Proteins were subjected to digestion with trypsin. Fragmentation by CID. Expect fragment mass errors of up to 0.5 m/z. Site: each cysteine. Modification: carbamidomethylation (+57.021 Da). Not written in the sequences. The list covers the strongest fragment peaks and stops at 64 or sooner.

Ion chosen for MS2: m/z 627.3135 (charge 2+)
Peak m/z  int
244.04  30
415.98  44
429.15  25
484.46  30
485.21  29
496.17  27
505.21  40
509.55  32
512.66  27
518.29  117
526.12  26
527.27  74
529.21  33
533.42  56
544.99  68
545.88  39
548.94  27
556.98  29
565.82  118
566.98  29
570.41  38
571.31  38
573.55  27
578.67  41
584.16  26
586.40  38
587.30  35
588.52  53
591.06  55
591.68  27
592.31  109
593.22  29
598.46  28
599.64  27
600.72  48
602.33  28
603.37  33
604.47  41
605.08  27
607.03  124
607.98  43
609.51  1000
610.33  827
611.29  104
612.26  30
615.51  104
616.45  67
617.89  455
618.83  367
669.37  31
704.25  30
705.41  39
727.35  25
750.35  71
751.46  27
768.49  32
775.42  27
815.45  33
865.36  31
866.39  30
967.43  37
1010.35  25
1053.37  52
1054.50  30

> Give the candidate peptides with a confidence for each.
ISSTCLYGGAPK
Confidence in the match: 99%
Lower-ranked matches: none

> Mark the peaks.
{"p-18(2+)": 617.89, "y10-18(2+)": 518.29, "y6": 592.31, "y7": 705.41, "y2": 244.04, "y6 13C": 593.22, "y5": 429.15, "b10": 1010.35}